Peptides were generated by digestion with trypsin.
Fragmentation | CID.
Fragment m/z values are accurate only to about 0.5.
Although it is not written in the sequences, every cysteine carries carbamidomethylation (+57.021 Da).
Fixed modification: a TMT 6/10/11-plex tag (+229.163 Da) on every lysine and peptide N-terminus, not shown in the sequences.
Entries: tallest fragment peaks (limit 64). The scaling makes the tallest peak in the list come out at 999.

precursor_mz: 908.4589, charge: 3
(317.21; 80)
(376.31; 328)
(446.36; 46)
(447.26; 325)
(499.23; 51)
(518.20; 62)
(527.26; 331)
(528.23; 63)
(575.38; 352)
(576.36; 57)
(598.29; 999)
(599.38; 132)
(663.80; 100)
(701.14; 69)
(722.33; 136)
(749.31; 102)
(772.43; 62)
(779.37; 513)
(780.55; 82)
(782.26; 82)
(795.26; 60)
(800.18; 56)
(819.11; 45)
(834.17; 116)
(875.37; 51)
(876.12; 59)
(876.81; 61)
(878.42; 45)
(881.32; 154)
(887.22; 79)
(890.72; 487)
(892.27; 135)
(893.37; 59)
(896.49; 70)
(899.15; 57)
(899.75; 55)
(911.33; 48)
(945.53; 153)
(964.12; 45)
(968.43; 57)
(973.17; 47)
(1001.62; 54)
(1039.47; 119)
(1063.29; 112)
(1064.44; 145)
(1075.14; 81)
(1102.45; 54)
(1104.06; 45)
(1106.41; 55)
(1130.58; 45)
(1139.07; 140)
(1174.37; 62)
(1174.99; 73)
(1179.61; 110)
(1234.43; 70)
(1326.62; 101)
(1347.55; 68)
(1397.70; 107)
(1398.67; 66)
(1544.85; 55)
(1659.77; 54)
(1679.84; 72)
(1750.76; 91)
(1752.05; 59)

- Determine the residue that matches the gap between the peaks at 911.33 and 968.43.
  Between the peaks lies a gap of 57.10, matching glycine (G), for which the residue mass is 57.02.

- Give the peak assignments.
  m/z 376.31: y1 +K
m/z 447.26: y2 +A
m/z 518.20: y3 +A
m/z 575.38: y4 +G
m/z 722.33: y5 +M[Oxidation]
m/z 779.37: y6 +G
m/z 892.27: y7 +L
m/z 1064.44: y9 +GD
m/z 1179.61: y10 +D
m/z 1326.62: y11 +F
m/z 663.80: y11^2
m/z 878.42: y16^2
m/z 1063.29: y20^2
m/z 317.21: b1 +S
m/z 527.26: b3 +PL
m/z 598.29: b4 +A
m/z 782.26: b6 +PS
m/z 911.33: b7 +E
m/z 968.43: b8 +G
m/z 1039.47: b9 +A
m/z 1397.70: b13
m/z 1544.85: b14 +F
m/z 1659.77: b15 +D
m/z 1001.62: b19^2
m/z 1075.14: b20^2 +M[Oxidation]
m/z 1139.07: b22^2 +GA
m/z 875.37: y7-NH3
m/z 499.23: a3
m/z 834.17: y15-H2O^2 or y15-NH3^2
m/z 528.23: b3 isotope
m/z 576.36: y4 isotope
m/z 599.38: b4 isotope
m/z 780.55: y6 isotope
m/z 1398.67: b13 isotope

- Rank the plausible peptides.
  SPLAPSEGAGSDVFDGDLGM[Oxidation]GAAK
Confidence in the match: 0.99
Alternative assignments: n/a

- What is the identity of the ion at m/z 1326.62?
  That's y11 at m/z 1326.62, in other words the last 11 residues (FDGDLGMGAAK), charge 1+.